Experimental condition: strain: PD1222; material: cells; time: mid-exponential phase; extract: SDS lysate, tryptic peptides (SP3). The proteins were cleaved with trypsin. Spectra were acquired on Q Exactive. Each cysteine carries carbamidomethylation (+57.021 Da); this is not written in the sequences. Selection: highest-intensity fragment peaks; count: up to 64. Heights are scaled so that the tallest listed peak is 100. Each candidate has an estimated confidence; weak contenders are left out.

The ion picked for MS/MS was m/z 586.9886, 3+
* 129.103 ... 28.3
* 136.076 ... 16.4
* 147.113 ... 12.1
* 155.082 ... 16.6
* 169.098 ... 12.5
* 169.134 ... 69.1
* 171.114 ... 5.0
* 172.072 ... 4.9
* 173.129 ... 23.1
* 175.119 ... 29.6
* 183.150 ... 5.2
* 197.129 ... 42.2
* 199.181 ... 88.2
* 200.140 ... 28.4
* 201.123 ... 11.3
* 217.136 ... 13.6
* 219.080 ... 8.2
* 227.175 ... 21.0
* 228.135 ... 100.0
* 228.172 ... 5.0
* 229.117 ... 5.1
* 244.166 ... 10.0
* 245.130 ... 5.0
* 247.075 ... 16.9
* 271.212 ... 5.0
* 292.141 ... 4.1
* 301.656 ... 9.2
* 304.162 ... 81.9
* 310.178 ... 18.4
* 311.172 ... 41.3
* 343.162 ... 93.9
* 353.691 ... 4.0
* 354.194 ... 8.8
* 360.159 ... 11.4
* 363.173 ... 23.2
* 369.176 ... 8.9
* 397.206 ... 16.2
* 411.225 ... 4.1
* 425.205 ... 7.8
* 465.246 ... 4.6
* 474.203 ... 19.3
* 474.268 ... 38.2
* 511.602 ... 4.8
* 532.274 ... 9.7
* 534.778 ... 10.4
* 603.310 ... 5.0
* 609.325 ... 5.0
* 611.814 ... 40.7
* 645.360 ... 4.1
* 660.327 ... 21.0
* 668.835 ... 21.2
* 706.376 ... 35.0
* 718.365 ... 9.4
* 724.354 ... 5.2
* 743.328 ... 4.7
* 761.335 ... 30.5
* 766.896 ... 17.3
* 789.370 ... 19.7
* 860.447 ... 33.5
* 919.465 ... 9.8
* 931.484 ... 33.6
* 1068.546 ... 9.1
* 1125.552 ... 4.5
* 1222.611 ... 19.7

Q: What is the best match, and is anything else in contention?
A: IIPVNPGHAGGTILDER (99%)

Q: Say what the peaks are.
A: 175.12 y1, 199.18 a2, 227.18 b2, 292.14 int PGH, 304.16 y2, 311.17 int PVN, 465.25 int PVNPG, 511.60 y15^3, 532.27 y4, 534.78 y10^2, 611.81 y12^2, 645.36 y5, 660.33 y13-NH3^2, 668.84 y13^2, 718.37 y14^2, 766.90 y15^2, 860.45 y8, 931.48 y9, 1068.55 y10, 1222.61 y12